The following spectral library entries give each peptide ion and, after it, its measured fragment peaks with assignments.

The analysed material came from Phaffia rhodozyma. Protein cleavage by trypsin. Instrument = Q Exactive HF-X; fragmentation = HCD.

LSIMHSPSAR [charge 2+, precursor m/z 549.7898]
-----
pic 110.071 / 0.35 <Imm-H>
pic 120.081 / 0.26
pic 129.102 / 0.40
pic 136.076 / 0.50
pic 141.102 / 0.58
pic 147.113 / 0.13
pic 167.056 / 0.17
pic 169.097 / 0.63
pic 171.149 / 0.53
pic 173.128 / 0.31 <a2>
pic 175.119 / 0.27 <y1>
pic 185.092 / 0.10
pic 186.124 / 0.10
pic 187.108 / 0.16
pic 189.087 / 0.10
pic 193.097 / 0.76
pic 199.144 / 0.15
pic 200.139 / 0.14
pic 201.123 / 0.30 <b2>
pic 207.113 / 0.31
pic 221.083 / 0.11
pic 221.094 / 0.19
pic 225.043 / 0.31
pic 235.107 / 0.11
pic 237.123 / 0.14
pic 239.095 / 1.00
pic 295.102 / 0.23
pic 296.197 / 0.27 <b3-H2O>
pic 299.061 / 0.28
pic 314.207 / 0.13 <b3>
pic 318.664 / 0.11 <y6-H2O 2+>
pic 327.669 / 0.33 <y6 2+>
pic 332.159 / 0.16
pic 336.118 / 0.20
pic 369.122 / 0.24
pic 384.185 / 0.15 <y7-H2O 2+>
pic 390.209 / 0.25
pic 393.189 / 0.22 <y7 2+>
pic 430.242 / 0.31 <y4>
pic 432.714 / 0.98
pic 449.732 / 0.17 <y8 2+>
pic 476.231 / 0.16
pic 493.247 / 0.22 <y9 2+>
pic 500.256 / 0.16
pic 517.272 / 0.64 <y5>
pic 537.313 / 0.11
pic 540.786 / 0.14 <precursor-H2O 2+>
pic 619.278 / 0.23
pic 652.343 / 0.16
pic 654.331 / 0.67 <y6>
pic 661.349 / 0.10
pic 662.354 / 0.19
pic 684.402 / 0.10
pic 685.406 / 0.21
pic 762.422 / 0.10
pic 766.346 / 0.39
pic 767.361 / 0.26 <y7-H2O>
pic 785.371 / 0.43 <y7>
pic 864.420 / 0.36
pic 870.523 / 0.11
pic 876.453 / 0.12
pic 877.450 / 0.29
pic 929.409 / 0.54
pic 1000.450 / 0.35
-----
How sure: 0.99

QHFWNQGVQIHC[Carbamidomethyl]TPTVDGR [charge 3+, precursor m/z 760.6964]
-----
pic 110.071 / 0.02 <Imm-H>
pic 120.081 / 0.03 <Imm-F>
pic 137.398 / 0.02
pic 143.118 / 0.58
pic 175.119 / 0.03 <y1>
pic 191.118 / 0.01
pic 211.180 / 0.05
pic 216.689 / 0.01
pic 220.119 / 0.01
pic 221.103 / 0.03
pic 232.140 / 0.32 <y2>
pic 248.114 / 0.02 <b2-H2O>
pic 249.098 / 0.09 <b2-NH3>
pic 256.202 / 1.00
pic 266.125 / 0.03 <b2>
pic 284.196 / 0.33
pic 347.167 / 0.07 <y3>
pic 371.203 / 0.02
pic 396.165 / 0.03 <b3-NH3>
pic 431.265 / 0.11
pic 476.209 / 0.05
pic 502.302 / 0.02
pic 509.263 / 0.02
pic 518.271 / 0.02
pic 521.741 / 0.02 <y9 2+>
pic 531.311 / 0.02
pic 544.779 / 0.02
pic 589.293 / 0.05
pic 590.298 / 0.05
pic 618.312 / 0.06
pic 618.814 / 0.15
pic 644.335 / 0.03 <y6>
pic 675.357 / 0.04
pic 695.297 / 0.02
pic 703.390 / 0.04
pic 717.357 / 0.04
pic 718.354 / 0.07
pic 745.383 / 0.02 <y7>
pic 751.898 / 0.01
pic 754.691 / 0.03 <precursor-H2O 3+>
pic 755.024 / 0.04 <precursor-NH3 3+>
pic 841.409 / 0.02 <y15 2+>
pic 905.413 / 0.03 <y8>
pic 934.447 / 0.02 <y16 2+>
pic 959.489 / 0.02
pic 960.490 / 0.03
pic 961.494 / 0.04
pic 1005.490 / 0.01
pic 1007.980 / 0.02 <y17 2+>
pic 1016.513 / 0.06
pic 1017.514 / 0.17
pic 1018.517 / 0.20
pic 1042.475 / 0.03 <y9>
pic 1087.549 / 0.05
pic 1088.550 / 0.15
pic 1089.554 / 0.25
pic 1095.597 / 0.02
pic 1218.599 / 0.02
pic 1219.596 / 0.02
pic 1234.614 / 0.06
pic 1235.619 / 0.30
pic 1236.622 / 0.75
pic 1348.706 / 0.01
pic 1349.707 / 0.07
-----
How sure: 0.99

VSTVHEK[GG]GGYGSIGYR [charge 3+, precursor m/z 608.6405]
-----
pic 110.072 / 0.34 <Imm-H>
pic 129.102 / 0.23
pic 136.076 / 0.37 <Imm-Y>
pic 141.102 / 0.14
pic 147.113 / 0.18
pic 159.113 / 0.41 <a2>
pic 166.061 / 0.11
pic 167.055 / 0.11
pic 173.128 / 0.13
pic 175.119 / 0.29 <y1>
pic 187.108 / 0.32 <b2>
pic 193.097 / 0.10
pic 207.113 / 0.13
pic 223.155 / 0.13
pic 225.043 / 0.12
pic 239.094 / 0.22
pic 251.150 / 0.51
pic 252.134 / 0.13
pic 270.144 / 0.25 <b3-H2O>
pic 312.191 / 0.16
pic 319.161 / 0.10
pic 337.223 / 0.36
pic 338.182 / 0.15 <y2>
pic 348.155 / 0.10
pic 349.158 / 0.12
pic 364.233 / 0.13
pic 365.218 / 0.45
pic 394.245 / 0.12
pic 395.203 / 0.48 <y3>
pic 422.239 / 0.73
pic 425.213 / 0.12 <int. STVH>
pic 454.267 / 0.32
pic 491.281 / 0.32
pic 499.251 / 0.13
pic 508.288 / 0.29 <y4>
pic 511.286 / 0.11
pic 527.764 / 0.10
pic 544.279 / 0.11
pic 551.772 / 0.15
pic 553.321 / 0.25
pic 554.256 / 0.14
pic 572.794 / 0.19
pic 586.800 / 0.27
pic 590.338 / 0.17
pic 595.319 / 0.24 <y5>
pic 652.339 / 1.00 <y6>
pic 719.346 / 0.86 <y12 2+>
pic 768.882 / 0.17 <y13 2+>
pic 805.896 / 0.10
pic 815.405 / 0.16 <y7>
pic 819.405 / 0.33 <y14 2+>
pic 834.404 / 0.11
pic 836.396 / 0.11
pic 852.394 / 0.28
pic 853.914 / 0.12 <y15-H2O 2+>
pic 854.413 / 0.17 <y8-H2O>
pic 862.921 / 0.76 <y15 2+>
pic 872.425 / 0.20 <y8>
pic 929.448 / 0.54 <y9>
pic 965.480 / 0.34
pic 1171.586 / 0.21 <y10>
pic 1178.514 / 0.11
pic 1300.628 / 0.18 <y11>
pic 1608.130 / 0.10
-----
How sure: 0.99